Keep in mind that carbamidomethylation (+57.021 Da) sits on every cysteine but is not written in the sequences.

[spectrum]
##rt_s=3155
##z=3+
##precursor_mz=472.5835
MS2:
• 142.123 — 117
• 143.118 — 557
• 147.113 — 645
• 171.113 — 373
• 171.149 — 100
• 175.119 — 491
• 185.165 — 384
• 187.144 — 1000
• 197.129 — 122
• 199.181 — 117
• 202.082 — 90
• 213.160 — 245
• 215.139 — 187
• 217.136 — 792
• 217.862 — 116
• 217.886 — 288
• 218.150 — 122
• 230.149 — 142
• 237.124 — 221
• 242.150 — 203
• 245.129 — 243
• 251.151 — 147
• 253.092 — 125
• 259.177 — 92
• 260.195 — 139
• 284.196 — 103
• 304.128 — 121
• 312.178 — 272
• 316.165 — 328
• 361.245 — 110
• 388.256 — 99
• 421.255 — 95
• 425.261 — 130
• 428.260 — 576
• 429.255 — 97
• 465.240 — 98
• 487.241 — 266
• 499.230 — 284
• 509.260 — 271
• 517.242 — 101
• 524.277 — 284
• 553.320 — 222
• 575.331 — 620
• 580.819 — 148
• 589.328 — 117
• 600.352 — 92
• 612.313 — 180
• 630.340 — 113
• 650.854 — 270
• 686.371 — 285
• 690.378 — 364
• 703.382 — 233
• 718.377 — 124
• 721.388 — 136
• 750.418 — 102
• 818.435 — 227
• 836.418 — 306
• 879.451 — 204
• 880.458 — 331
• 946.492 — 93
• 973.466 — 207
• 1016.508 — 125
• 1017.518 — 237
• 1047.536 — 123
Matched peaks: [(147.113, "y1"), (217.136, "a2"), (218.150, "y2"), (242.150, "int. GLA"), (245.129, "b2"), (388.256, "y4"), (425.261, "b4-18"), (487.241, "y9^2+"), (703.382, "y7-18"), (721.388, "y7"), (836.418, "y8"), (973.466, "y9")]
Best match: MLVVHDGFEGLAK [0.99]
Modifications: none | Chemical formula: C64H102N16O18S | Theoretical neutral mass: 1414.7279 Da | Bond coverage: 7 of 12 | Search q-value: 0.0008 | Protein: ATP-dependent 6-phosphofructokinase, muscle type (PFKM, Q0IIG5) | Residues: 432-444 | Protein's organism: Bos taurus | Neutral mass: 1414.729 Da
Likely also present: GGSPFAIVITQQHQIHR, 4+, precursor 473.01. Ions: y1 175.119, b3 202.082, y2 312.178, b6 517.242, y4 553.320, y5 690.378, y6 818.435, y7 946.492

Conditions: Species of origin: Bos taurus. The protein sample was treated with trypsin for digestion. MS/MS on Q Exactive HF, fragmentation by HCD.